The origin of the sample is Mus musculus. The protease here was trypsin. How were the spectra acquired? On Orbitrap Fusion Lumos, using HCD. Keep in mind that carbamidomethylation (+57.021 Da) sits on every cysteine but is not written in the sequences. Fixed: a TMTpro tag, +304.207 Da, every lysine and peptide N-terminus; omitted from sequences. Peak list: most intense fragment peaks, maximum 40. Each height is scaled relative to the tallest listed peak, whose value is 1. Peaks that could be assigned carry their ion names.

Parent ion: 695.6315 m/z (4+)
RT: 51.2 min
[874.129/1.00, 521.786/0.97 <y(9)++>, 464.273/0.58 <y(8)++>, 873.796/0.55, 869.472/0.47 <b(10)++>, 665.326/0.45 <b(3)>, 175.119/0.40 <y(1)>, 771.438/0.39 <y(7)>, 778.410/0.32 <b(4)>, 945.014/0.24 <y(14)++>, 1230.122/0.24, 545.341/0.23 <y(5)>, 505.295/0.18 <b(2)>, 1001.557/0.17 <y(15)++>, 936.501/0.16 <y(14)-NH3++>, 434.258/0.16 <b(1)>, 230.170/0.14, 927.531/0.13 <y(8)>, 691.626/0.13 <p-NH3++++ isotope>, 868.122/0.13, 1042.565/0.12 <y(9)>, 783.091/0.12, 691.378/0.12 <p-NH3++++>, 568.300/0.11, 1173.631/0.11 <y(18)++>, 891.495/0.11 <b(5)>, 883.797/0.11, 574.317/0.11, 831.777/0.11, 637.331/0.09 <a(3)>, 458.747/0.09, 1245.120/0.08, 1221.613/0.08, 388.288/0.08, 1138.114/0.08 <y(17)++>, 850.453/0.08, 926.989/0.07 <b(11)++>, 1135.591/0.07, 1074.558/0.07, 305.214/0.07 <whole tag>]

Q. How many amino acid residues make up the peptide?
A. It has 19 residues.

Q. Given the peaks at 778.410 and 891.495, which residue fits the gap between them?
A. The residue mass of leucine or isoleucine (L/I) is 113.084, which matches the gap of 113.085.

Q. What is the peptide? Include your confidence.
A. EACIINANKDDRPEGLSLR
Conf.: confident, 99%
Competing matches: nothing close

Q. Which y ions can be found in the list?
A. y1, y5, y7, y8, y9, y14, y15, y17 and y18.